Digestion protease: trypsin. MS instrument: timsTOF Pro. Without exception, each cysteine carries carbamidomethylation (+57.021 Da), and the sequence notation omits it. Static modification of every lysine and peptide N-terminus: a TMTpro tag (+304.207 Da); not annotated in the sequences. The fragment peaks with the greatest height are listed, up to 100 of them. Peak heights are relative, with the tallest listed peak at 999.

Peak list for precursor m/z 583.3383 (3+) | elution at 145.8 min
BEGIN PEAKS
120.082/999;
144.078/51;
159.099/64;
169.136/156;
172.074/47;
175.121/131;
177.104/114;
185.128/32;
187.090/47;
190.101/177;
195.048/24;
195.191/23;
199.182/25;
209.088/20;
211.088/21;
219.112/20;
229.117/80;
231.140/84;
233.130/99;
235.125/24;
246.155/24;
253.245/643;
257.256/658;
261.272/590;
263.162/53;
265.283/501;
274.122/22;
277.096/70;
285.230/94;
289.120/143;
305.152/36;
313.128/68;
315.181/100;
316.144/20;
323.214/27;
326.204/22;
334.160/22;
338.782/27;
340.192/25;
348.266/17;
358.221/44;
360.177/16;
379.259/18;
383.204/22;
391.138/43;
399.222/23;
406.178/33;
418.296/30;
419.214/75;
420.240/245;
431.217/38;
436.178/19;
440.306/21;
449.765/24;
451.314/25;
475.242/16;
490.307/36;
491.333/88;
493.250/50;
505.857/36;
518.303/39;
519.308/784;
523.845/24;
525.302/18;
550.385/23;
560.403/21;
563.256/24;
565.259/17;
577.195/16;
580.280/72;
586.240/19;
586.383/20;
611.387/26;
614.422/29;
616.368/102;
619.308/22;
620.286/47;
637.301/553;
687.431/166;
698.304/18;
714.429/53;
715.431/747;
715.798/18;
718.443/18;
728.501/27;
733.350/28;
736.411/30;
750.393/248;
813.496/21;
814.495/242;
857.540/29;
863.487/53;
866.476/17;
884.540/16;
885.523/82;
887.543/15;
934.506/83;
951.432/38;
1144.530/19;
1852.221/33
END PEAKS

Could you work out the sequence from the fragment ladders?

Converting the precursor at m/z 583.3383 (3+) to neutral mass gives 1746.993 Da.

Start at 19.018 (water plus a proton) and follow the y series from the C-terminus:
y1 175.121: +156.103 = R
y? 493.250: +318.129 = a gap, left open
y? 580.280: +87.030 = S
y? 637.301: +57.021 = G
y? 750.393: +113.092 = L/I
y? 863.487: +113.094 = L/I
y? 934.506: +71.019 = A
Delta mass, final y ion to intact peptide (MH+): 813.49 = a gap, left open

From a start of one proton (1.007), the b ions read from the N-terminal end:
b1 420.240: +419.233 = D with the terminal +304.21
b2 519.308: +99.068 = V
b3 616.368: +97.060 = P
b4 715.431: +99.063 = V
b5 814.495: +99.064 = V
b6 885.523: +71.028 = A

What the steps support is DVPVVALLGS<318.129>R; they leave the rest open. Mass does not tell L from I, so L stands for either.

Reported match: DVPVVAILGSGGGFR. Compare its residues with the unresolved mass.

GGGF accounts for the 318.129 gap (calc. 318.133).
Whole peptide: calculated 1746.995 Da, measured 1746.993.

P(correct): 0.99
Labelled peaks: 175.12 -> y1 +R, 493.25 -> y5, 580.28 -> y6 +S, 637.30 -> y7 +G, 750.39 -> y8 +L, 863.49 -> y9 +I, 934.51 -> y10 +A, 420.24 -> b1 +D, 519.31 -> b2 +V, 616.37 -> b3 +P, 715.43 -> b4 +V, 814.50 -> b5 +V, 885.52 -> b6 +A, 563.26 -> y6-NH3, 620.29 -> y7-NH3, 733.35 -> y8-NH3, 687.43 -> a4, 857.54 -> a6, 185.13 -> AI internal, 120.08 -> Imm-F